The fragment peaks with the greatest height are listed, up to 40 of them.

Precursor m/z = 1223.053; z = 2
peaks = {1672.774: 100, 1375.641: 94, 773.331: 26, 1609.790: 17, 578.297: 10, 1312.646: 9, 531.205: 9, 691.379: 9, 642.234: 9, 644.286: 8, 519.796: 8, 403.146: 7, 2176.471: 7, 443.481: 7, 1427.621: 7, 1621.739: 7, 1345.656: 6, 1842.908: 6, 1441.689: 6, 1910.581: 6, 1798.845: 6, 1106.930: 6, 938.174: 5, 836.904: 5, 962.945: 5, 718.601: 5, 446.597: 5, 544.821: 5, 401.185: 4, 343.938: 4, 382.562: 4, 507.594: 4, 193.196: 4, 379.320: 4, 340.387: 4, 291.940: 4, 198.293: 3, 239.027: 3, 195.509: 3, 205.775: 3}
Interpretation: IESDAQEPAEPEDDLDIM(ox)LGNK
Posterior probability: 60%
Observed mass: 2444.091 Da
Labelled peaks: int ESDA 403.146, y5 578.297, b6 644.286, y6 691.379, b7 773.331, y12 1375.641, y15 1672.774

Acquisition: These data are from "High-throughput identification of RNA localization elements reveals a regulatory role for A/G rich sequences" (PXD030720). The material is from Mus musculus. Sample details: material: RNA pull-down eluate from differentiated neuronal cell lysate; extract: desthiobiotinylated RNA affinity purification. Digestion was done with trypsin. Run on Q Exactive HF. These are deconvoluted peaks, so an ion of higher charge, the precursor included, can appear at its 1+ m/z.